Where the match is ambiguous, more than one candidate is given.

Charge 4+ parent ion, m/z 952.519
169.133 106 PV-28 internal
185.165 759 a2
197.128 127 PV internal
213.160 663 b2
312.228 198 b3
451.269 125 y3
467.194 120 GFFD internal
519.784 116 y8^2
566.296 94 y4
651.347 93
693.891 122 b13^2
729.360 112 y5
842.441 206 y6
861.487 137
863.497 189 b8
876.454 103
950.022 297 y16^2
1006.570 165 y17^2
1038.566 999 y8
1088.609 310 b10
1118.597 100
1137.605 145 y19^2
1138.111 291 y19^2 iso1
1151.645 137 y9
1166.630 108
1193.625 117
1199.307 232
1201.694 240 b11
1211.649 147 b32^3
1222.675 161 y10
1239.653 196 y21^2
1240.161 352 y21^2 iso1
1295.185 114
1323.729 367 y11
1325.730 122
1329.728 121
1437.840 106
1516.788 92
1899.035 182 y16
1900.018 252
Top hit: VIVVDLHSPQIQGFFDIPVEHLTAIPVLYDYIR
P(correct): 0.99
PTMs: none
Calculated mass: 3806.0447 Da
Explained intensity: 80%
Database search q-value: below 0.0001
Protein: Ribose-phosphate pyrophosphokinase (prs, O67556)
Protein positions: 124-156
Taxon: Aquifex aeolicus
Measured neutral mass: 3806.047 Da

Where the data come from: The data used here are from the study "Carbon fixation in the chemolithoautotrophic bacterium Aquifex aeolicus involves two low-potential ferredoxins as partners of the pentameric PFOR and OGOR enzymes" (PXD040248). The origin of the sample is Aquifex aeolicus. Sample details: strain: VF5; material: cells; medium: SME mineral medium with H2/CO2 and thiosulfate; time: late exponential phase; extract: soluble fraction. Protease: trypsin. MS2 spectra: HCD, acquired on Q Exactive.